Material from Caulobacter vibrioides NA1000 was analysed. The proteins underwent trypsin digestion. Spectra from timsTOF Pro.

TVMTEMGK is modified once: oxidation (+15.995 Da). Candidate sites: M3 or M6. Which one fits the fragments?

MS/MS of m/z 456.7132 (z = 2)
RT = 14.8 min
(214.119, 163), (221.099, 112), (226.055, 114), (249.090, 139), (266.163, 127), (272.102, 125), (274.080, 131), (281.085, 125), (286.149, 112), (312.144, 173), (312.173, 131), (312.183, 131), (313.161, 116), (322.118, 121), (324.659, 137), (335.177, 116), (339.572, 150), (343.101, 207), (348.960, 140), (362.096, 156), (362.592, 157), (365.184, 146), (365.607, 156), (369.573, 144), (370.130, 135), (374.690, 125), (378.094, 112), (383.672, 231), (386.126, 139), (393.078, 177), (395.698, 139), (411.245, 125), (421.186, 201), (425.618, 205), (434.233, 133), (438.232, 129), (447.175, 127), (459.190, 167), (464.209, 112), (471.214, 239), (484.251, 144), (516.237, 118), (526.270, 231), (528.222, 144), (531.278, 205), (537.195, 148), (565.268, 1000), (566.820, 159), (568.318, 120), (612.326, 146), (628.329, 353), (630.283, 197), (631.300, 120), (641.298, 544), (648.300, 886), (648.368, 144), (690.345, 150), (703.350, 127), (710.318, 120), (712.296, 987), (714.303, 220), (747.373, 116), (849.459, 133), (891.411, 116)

With the modification on M3 there is a fit to y3 at 335.177, y4 at 464.209 and y5 at 565.268; with it on M6 there is not. Position of the modification: M3. Written out: TVM(ox)TEMGK.

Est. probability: 99%
Interpreted peaks: 335.177 = y3; 464.209 = y4; 565.268 = y5; 648.300 = y6-64; 712.296 = y6; 747.373 = y7-64